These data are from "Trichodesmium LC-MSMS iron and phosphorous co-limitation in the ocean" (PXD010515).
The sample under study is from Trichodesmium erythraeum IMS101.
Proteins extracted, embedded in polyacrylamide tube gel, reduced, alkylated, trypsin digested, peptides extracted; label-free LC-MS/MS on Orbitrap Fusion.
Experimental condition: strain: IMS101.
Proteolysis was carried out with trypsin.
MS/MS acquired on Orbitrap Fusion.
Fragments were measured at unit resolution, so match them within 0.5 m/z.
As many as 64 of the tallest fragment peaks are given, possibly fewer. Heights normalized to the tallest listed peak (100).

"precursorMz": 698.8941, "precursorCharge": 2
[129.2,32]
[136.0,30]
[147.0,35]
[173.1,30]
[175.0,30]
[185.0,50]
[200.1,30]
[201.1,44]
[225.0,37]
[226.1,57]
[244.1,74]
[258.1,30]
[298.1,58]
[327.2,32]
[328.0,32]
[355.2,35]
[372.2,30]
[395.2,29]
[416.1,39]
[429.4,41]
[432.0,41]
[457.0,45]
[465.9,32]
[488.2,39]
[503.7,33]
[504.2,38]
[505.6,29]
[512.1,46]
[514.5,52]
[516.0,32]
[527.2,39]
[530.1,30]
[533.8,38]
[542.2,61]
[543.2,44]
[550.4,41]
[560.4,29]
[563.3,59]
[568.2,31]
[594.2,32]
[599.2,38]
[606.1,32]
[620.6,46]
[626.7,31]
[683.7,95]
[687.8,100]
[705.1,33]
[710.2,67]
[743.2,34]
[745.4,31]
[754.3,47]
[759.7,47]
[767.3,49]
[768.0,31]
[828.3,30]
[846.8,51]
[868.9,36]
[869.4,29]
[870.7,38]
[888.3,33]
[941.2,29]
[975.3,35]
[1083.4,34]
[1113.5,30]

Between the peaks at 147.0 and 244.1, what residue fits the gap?
Delta = 97.1; match: proline (P) (residue mass 97.1).

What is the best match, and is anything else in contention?
1. QADITNNIVLAPK	99%

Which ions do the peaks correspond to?
y2 244.1, y7 754.3, b5-NH3 512.1, y5 527.2, y11^2 599.2, y1 147.0, b2 200.1

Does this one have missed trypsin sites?
None present.

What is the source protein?
WD-40 repeat (Tery_3932, Q10XR1), residues 610 to 622.

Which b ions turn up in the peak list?
b2.